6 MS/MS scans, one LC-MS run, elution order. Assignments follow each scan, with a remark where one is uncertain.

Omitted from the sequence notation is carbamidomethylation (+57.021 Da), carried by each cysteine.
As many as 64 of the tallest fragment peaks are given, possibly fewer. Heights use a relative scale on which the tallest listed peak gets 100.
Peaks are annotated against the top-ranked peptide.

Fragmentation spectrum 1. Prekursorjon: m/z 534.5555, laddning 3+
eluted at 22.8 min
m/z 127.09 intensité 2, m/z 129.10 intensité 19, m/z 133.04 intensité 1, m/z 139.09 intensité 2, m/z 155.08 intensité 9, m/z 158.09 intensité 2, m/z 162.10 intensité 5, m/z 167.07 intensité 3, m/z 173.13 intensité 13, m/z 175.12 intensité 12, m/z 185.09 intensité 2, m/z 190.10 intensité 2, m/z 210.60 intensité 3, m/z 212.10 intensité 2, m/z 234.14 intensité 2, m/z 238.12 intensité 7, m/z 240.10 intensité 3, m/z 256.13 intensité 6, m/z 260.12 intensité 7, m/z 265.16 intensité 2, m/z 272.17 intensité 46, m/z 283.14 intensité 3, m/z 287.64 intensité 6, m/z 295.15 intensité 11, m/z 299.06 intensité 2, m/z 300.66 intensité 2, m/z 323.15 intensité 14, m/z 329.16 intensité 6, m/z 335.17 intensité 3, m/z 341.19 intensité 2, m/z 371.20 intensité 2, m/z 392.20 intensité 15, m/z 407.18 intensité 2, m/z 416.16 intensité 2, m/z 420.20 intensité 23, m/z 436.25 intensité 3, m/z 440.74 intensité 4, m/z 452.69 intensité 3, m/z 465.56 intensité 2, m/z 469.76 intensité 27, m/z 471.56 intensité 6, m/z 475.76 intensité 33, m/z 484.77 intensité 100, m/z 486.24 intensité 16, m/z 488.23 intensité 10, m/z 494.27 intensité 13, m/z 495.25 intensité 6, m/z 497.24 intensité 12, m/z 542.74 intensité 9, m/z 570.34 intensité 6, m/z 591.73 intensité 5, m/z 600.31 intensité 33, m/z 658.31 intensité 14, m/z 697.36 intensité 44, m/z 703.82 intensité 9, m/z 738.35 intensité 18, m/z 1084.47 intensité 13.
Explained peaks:
600.31	y6
420.20	b5
392.20	a5
323.15	internal GGAH
1084.47	y11-H3PO4
542.74	y11-H3PO4++
155.08	b2
703.82	y15-H3PO4++
260.12	y3
238.12	internal PGT-H2O
329.16	b8-H2O++
287.64	b7++
256.13	internal PGT
591.73	y11++
283.14	b4
335.17	y7-H3PO4++
452.69	b10-H3PO4++
210.60	b5++
212.10	b3
127.09	a2
416.16	internal PGTC
300.66	y6++
133.04	Imm-C(cam)
Possible peptides:
- PGGAHPGTCS[Phospho]PSRPGS	strong
- PGGAHPGT[Phospho]CSPSRPGS	very weak

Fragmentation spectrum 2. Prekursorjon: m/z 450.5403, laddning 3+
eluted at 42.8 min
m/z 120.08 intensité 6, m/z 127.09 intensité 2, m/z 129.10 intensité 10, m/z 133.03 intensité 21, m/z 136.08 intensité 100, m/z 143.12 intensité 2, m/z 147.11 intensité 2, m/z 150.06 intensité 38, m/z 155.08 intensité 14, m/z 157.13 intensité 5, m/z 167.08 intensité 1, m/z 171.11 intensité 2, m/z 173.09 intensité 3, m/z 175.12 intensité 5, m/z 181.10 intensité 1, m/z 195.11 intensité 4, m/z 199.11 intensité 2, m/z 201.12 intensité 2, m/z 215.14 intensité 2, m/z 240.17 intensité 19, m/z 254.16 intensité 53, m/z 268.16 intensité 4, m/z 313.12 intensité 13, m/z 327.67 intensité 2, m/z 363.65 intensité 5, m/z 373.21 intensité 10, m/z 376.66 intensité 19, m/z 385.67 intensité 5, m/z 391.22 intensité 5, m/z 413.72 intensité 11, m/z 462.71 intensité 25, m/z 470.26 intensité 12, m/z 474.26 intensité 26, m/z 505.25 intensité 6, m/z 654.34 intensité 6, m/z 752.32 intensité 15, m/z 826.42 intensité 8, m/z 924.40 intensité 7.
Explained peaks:
136.08	Imm-Y
254.16	b2
150.06	y1
474.26	b4-H3PO4
462.71	b8++
376.66	b6-H2O++
752.32	b6-H2O
155.08	internal PG
313.12	y2
470.26	b9-H3PO4++
413.72	b8-H3PO4++
373.21	b3-H2O
826.42	b8-H3PO4
924.40	b8
391.22	b3
385.67	b6++
268.16	internal PGI
143.12	internal GI-CO
199.11	internal PT
127.09	internal PG-CO
171.11	internal GI
181.10	internal PT-H2O
Possible peptides:
- RPHT[Phospho]PTPGIYM	strong
- RPHTPT[Phospho]PGIYM	very weak

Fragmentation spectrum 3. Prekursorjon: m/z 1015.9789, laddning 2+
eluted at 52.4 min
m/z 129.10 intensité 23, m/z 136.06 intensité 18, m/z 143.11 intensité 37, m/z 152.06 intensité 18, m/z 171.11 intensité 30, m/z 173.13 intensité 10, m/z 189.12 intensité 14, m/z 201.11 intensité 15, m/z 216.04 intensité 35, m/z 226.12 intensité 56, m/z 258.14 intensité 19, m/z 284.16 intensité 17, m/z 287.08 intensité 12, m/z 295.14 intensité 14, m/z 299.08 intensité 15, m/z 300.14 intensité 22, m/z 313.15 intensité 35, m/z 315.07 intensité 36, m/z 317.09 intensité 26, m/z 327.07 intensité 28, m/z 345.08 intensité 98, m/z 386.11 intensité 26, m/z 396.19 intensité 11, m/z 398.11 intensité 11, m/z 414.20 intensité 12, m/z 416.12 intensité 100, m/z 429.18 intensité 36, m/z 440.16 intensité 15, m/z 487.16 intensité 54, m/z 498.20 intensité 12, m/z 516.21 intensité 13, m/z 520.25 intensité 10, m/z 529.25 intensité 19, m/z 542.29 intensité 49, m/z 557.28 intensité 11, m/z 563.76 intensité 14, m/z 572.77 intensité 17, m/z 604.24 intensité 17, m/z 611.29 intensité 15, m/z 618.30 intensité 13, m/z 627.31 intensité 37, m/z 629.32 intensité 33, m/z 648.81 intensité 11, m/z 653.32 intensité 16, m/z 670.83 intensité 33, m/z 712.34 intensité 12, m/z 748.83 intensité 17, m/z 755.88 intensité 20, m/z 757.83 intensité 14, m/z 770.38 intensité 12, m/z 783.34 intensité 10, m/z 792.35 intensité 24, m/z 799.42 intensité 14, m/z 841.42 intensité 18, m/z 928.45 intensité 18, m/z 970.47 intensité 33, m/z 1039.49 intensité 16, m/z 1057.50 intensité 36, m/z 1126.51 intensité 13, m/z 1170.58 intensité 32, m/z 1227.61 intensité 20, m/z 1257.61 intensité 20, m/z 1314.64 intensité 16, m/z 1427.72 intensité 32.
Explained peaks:
1427.72	b14
171.11	b2
1227.61	b12
755.88	b15-H3PO4++
258.14	b3
604.24	y5
653.32	b7-H2O
1314.64	b13
189.12	y2
799.42	b8
648.81	b13-H2O++
Possible peptides:
- AVSPQSTKPMAESIT[Phospho]YAAV	moderate
- AVSPQSTKPMAESITY[Phospho]AAV	very weak

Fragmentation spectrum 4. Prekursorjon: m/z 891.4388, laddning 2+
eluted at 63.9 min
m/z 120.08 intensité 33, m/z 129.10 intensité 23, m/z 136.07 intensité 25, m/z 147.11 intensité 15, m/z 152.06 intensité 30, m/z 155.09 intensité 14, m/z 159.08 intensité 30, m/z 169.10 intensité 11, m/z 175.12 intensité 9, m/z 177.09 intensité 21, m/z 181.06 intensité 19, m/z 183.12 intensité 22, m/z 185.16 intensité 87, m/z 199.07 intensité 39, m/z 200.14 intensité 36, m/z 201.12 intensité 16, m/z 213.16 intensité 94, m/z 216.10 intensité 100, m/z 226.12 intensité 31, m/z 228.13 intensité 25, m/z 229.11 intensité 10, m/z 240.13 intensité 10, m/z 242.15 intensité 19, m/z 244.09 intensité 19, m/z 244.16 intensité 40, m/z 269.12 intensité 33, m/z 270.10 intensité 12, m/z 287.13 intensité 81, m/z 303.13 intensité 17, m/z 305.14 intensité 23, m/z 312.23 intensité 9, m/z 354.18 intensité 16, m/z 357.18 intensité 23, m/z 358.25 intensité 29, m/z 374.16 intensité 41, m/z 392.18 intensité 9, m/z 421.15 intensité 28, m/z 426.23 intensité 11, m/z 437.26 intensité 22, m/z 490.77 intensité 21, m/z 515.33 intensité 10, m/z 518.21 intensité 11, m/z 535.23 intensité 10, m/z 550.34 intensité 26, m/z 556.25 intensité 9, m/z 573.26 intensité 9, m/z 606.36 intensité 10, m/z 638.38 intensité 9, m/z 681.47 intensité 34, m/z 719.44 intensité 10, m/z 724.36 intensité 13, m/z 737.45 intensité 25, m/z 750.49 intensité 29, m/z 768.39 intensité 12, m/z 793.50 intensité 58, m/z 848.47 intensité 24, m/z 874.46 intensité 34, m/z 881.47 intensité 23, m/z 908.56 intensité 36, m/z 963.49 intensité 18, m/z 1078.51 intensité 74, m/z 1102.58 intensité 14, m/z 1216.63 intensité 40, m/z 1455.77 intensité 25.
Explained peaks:
213.16	b2
185.16	a2
287.13	y3-H2O
1078.51	b10
374.16	y4-H2O
159.08	y2-H2O
737.45	b8-H3PO4
357.18	internal QDL
305.14	y3
177.09	y2
963.49	b9
303.13	internal SQS
312.23	b3
638.38	b7-H3PO4
392.18	y4
573.26	y6-H2O
Possible peptides:
- VIVGSLS[Phospho]VQDLQASQSA	strong
- VIVGS[Phospho]LSVQDLQASQSA	very weak

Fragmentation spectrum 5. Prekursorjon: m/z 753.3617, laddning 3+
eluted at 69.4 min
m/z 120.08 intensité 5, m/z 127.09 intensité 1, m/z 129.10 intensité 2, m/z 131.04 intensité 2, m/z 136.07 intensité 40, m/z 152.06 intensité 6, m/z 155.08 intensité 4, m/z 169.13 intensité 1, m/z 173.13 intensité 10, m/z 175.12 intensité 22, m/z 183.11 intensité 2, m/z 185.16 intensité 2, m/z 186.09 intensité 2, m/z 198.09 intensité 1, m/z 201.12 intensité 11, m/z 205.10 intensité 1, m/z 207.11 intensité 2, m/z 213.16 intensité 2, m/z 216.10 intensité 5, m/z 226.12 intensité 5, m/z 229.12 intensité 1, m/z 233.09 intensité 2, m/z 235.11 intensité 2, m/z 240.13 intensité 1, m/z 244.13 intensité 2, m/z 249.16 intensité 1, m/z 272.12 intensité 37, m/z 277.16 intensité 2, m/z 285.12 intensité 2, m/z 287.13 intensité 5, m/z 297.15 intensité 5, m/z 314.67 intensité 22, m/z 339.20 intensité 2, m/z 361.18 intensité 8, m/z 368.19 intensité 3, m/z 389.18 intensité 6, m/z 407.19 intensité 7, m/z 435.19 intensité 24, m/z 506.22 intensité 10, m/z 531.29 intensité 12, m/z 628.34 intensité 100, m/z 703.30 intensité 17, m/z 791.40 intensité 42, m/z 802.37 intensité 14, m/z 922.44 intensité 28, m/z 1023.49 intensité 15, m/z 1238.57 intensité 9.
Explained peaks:
628.34	y6
791.40	y7
136.07	Imm-Y
272.12	b2
922.44	y8
435.19	b3
314.67	y6++
175.12	y1
703.30	b6-H2O
1023.49	y9
802.37	b7-H2O
531.29	y5
201.12	internal TV
506.22	b4
173.13	internal TV-CO
1238.57	y12
361.18	y3
407.19	a3
216.10	internal NT
287.13	internal ANT
155.08	internal PG
244.13	a2
185.16	internal VL-CO
339.20	internal PGIA
131.04	a1
207.11	internal YA-CO
183.11	internal TV-H2O
235.11	internal YA
213.16	internal VL
186.09	internal AN
277.16	internal LY
233.09	internal TM
249.16	internal LY-CO
198.09	internal NT-H2O
127.09	internal PG-CO
205.10	internal TM-CO
Possible peptides:
- [Carbamyl]-DLYANTVLSGGTTMYPGIADR	strong

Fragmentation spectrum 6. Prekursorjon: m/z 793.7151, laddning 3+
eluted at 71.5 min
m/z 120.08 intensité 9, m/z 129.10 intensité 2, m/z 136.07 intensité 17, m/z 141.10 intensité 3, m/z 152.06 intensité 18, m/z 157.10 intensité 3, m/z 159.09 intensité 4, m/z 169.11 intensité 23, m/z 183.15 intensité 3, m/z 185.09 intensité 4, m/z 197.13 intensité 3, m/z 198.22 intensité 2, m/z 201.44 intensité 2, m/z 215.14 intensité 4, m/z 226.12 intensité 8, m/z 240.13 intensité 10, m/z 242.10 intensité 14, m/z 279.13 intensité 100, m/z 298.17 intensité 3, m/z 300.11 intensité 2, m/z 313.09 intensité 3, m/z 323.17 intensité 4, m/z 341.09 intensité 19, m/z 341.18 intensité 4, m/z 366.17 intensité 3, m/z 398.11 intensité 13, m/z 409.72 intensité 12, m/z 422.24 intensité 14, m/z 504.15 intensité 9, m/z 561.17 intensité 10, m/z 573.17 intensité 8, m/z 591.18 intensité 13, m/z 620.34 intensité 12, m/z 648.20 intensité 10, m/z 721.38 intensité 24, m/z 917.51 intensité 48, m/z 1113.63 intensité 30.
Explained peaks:
279.13	y2
917.51	b10
1113.63	b12
721.38	b8
422.24	internal PGAPV
591.18	y4-H2O
561.17	internal GPYY[Phospho]
240.13	internal PAA
504.15	internal PYY[Phospho]
226.12	internal PGA
341.18	internal PAAT
185.09	b2
323.17	internal PGAP
366.17	y3
197.13	internal PV
157.10	a2
298.17	b3
Possible peptides:
- SPLPTPGAPVPVPAATGPYY[Phospho]SPY	very weak
- SPLPTPGAPVPVPAATGPY[Phospho]YSPY	very weak
- SPLPTPGAPVPVPAAT[Phospho]GPYYSPY	very weak
- SPLPTPGAPVPVPAATGPYYS[Phospho]PY	very weak

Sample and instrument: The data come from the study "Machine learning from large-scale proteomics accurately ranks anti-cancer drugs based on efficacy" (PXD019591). The material is from Homo sapiens. Recorded for this sample: material: cancer cell line. The digestion used trypsin. Instrument of acquisition: Q Exactive Plus.